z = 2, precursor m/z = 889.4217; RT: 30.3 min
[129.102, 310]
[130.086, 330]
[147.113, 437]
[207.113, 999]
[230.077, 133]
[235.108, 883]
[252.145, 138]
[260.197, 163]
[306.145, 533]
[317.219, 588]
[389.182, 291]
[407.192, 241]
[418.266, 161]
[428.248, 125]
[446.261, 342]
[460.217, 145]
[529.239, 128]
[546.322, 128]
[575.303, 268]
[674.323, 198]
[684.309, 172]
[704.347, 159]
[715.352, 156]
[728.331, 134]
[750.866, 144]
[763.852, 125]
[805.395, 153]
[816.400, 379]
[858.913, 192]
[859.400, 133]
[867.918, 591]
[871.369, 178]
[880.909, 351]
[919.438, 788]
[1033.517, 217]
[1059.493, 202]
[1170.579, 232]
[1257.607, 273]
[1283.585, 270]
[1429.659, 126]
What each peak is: 147.113: y1, 260.197: y2, 317.219: y3, 446.261: y4, 575.303: y5, 704.347: y6, 805.395: y7, 919.438: y8, 235.108: b2, 306.145: b3, 407.192: b4, 859.400: b8, 129.102: y1-H2O, 130.086: y1-NH3, 428.248: y4-H2O, 1059.493: y9-NH3, 1283.585: y11-NH3, 763.852: y14-NH3²⁺, 389.182: b4-H2O, 684.309: b7-H2O, 529.239: b10-NH3²⁺, 207.113: a2, 880.909: prec-NH3²⁺
Assignment: SFATASHR(cit)NTEEEGLK (probable, 95%)
Modified residues: citrullination on R8
Formula: C74H116N22O29
Theoretical neutral mass: 1776.8279 Da
Precursor mass error: +0.6 ppm
Share of listed intensity explained: 69%
From protein: Bcl-2-associated transcription factor 1 (BCLAF1, Q9NYF8)
Location: 422-437
Species: Homo sapiens
Measured neutral mass: 1776.829 Da
Order taken from the database: S1-F2, A5-R8

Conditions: Sampled organism(s): Homo sapiens. Experimental condition: clinical group: histologically normal; time: adult; material: retina; extract: basic reversed-phase peptide fractionation; method: basic reversed-phase fractionation, LTQ Orbitrap Elite; fraction: 17. The protease here was trypsin. MS/MS fragmentation: HCD.